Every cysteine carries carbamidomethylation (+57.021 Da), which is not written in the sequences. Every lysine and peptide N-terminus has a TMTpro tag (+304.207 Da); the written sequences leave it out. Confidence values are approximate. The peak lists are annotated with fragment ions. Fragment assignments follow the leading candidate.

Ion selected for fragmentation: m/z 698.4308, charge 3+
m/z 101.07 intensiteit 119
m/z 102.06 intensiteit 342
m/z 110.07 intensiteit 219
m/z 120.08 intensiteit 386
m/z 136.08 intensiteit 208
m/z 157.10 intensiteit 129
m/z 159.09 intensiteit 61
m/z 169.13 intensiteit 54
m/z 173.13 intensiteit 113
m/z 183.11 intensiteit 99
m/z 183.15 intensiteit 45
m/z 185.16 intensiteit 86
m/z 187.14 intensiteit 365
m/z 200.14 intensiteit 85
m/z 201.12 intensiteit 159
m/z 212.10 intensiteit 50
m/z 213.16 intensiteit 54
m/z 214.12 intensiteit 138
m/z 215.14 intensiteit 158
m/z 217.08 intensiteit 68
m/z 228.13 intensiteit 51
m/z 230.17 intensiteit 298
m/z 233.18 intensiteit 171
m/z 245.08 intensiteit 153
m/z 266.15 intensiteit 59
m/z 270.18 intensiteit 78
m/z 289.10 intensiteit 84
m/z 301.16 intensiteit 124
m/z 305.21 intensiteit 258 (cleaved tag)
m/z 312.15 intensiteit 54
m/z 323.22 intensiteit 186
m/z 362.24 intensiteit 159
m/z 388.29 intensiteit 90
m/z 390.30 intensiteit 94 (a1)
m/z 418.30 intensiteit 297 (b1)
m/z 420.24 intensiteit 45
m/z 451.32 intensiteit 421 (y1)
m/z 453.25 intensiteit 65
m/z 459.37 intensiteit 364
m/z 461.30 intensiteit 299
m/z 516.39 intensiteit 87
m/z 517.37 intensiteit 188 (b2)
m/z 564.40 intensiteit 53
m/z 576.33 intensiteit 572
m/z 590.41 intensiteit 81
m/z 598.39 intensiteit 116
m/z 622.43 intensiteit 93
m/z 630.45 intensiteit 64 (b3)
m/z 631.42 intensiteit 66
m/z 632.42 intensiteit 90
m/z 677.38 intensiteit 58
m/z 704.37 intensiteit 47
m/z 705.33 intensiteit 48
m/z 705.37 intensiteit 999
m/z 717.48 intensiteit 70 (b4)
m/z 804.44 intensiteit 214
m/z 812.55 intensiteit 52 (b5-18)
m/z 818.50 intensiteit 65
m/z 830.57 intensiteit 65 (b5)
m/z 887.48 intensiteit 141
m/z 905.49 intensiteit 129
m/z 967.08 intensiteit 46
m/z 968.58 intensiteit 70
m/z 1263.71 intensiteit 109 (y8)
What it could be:
- LVLSLPVNVRCSK, 90%
Modified residues: only the fixed ones | Monoisotopic mass: 2092.2688 Da | Precursor error: +0.9 ppm | Share of listed intensity explained: 16% | Bond coverage: 6 of 12 | Observed mass: 2092.271 Da | Order taken from the database: P6-S12

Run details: Sample species: Homo sapiens. The study asks how cancer-associated fibroblasts make EML4-ALK-driven non-small cell lung cancer cells resistant to ALK kinase inhibitors. Cell-type-specific labelling with amino acid precursors (CTAP) was combined with TMTpro 16-plex expression proteomics to compare cancer cells in monoculture and in coculture with fibroblasts, treated with vehicle (DMSO) or an ALK inhibitor, with 4 replicates each. All runs here are high-pH fractions of one multiplexed pool. Conditions of this sample: run type: fraction series; extract: whole proteome (no phospho-enrichment); tmt channels: vehicle (DMSO) or ALK inhibitor (AL1), monoculture or coculture with fibroblasts, 4 replicates each; fraction: 11. Proteins were digested with trypsin. MS2 spectra: HCD, acquired on Q Exactive.